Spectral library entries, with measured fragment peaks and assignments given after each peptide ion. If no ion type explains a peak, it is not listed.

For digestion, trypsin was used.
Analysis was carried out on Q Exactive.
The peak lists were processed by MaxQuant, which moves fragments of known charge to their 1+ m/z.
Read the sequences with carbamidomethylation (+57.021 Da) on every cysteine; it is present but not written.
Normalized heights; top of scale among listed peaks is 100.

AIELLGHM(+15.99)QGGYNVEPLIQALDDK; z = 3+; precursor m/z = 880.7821
101.071 / 4 "imm. Q"
102.055 / 7 "imm. E"
110.071 / 13 "imm. H"
129.102 / 15 "y1-H2O"
130.086 / 8 "y1-NH3"
136.075 / 64 "imm. Y"
147.112 / 14 "y1"
157.133 / 52 "a2"
171.113 / 5 "int(LG)"
183.148 / 22 "int(PL-CO)"
185.128 / 39 "b2"
186.121 / 12 "int(NV-CO)"
201.123 / 5 "int(VE-CO)"
211.143 / 22 "int(PL)"
214.117 / 8 "int(NV)"
215.139 / 5 "int(IE-CO)"
229.118 / 5 "int(VE)"
242.150 / 4 "int(IQ)"
243.132 / 8 "int(IE)"
262.139 / 17 "y2"
278.111 / 15 "int(YN)"
313.187 / 4 "int(IQA)"
314.170 / 27 "b3"
324.229 / 5 "int(PLI)"
377.166 / 12 "y3"
427.255 / 19 "b4"
452.284 / 8 "int(PLIQ)"
490.248 / 5 "y4"
523.321 / 8 "int(PLIQA)"
540.340 / 4 "b5"
561.286 / 26 "y5"
672.314 / 8 "y6-NH3"
689.346 / 16 "y6"
802.420 / 16 "y7"
1009.505 / 5 "b9"
1012.563 / 100 "y9"
1141.607 / 10 "y10"
1400.655 / 7 "b13"
1499.724 / 15 "b14"
Estimated probability: 99%

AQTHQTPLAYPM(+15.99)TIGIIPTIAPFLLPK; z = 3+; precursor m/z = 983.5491
110.071 / 8 "imm. H"
120.081 / 9 "imm. F"
129.102 / 9 "y1-H2O"
136.075 / 18 "imm. Y"
143.118 / 5 "int(IG-CO)"
171.113 / 9 "int(IG)"
181.096 / 16 "int(TP-H2O)"
183.149 / 11 "int(PL-CO)"
187.144 / 6 "int(TI-CO)"
199.107 / 9 "int(TP)"
211.143 / 8 "int(PL)"
215.139 / 7 "int(TI)"
239.113 / 5 "int(TH)"
244.165 / 22 "y2"
245.094 / 40 "int(PM(+15.99))"
245.127 / 12 "int(PF)"
282.180 / 6 "int(PLA)"
294.180 / 12 "int(TPL-H2O)"
312.190 / 9 "int(TPL)"
328.131 / 56 "int(PM(+15.99)T-H2O)"
346.142 / 32 "int(PM(+15.99)T)"
357.248 / 6 "y3"
358.210 / 27 "int(PFL)"
383.227 / 15 "int(TPLA)"
429.248 / 10 "int(IAPF)"
438.213 / 5 "b4"
459.226 / 7 "int(PM(+15.99)TI)"
471.295 / 11 "int(PFLL)"
516.246 / 8 "int(PM(+15.99)TIG)"
566.261 / 13 "b5"
629.325 / 7 "int(PM(+15.99)TIGI)"
649.301 / 9 "b6-H2O"
667.311 / 23 "b6"
714.448 / 23 "y6"
785.483 / 8 "y7"
877.440 / 12 "b8"
898.574 / 5 "y8"
948.479 / 36 "b9"
1093.515 / 6 "b10-H2O"
1096.671 / 100 "y10"
1111.547 / 88 "b10"
1209.752 / 8 "y11"
1438.664 / 11 "b13-H2O"
1456.668 / 10 "b13"
1626.782 / 12 "b15"
Estimated probability: 99%